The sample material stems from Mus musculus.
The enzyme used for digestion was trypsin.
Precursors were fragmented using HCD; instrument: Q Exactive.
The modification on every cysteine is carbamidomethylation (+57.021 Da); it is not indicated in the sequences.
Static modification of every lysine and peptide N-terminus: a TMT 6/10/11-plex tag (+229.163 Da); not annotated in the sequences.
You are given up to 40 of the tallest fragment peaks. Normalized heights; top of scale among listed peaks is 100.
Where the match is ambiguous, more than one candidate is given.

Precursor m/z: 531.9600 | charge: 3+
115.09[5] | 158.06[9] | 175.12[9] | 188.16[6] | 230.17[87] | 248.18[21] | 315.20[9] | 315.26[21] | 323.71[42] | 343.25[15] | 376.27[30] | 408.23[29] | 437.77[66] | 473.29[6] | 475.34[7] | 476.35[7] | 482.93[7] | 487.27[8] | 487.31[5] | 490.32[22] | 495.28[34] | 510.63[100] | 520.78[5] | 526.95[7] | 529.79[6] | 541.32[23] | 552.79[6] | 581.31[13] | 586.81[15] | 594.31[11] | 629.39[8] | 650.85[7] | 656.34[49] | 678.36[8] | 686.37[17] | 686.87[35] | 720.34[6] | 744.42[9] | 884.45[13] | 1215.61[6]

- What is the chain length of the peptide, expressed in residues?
  Residue count: 9.

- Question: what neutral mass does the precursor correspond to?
  1592.858 Da, obtained as 3 × (m/z − 1.00728).

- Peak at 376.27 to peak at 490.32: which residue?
  The gap amounts to 114.05; the matching residue is asparagine (N) at residue mass 114.04.

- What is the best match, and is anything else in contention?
  LM[Oxidation]DDLDRNK (prob. 0.99)

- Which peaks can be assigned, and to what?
  510.63 [precursor-CH4SO+++], 230.17 [tag ion], 437.77 [y5++], 656.34 [b4-CH4SO], 323.71 [y3++], 495.28 [y6++], 376.27 [y1], 541.32 [b3-CH4SO], 490.32 [y2], 315.26 [a1], 343.25 [b1], 884.45 [b6-CH4SO], 744.42 [y4-NH3], 315.20 [y3-NH3++], 629.39 [y3-NH3], 720.34 [b4], 473.29 [y2-NH3], 552.79 [y7++]

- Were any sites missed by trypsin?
  Cleavage was missed after R7, for a total of 1.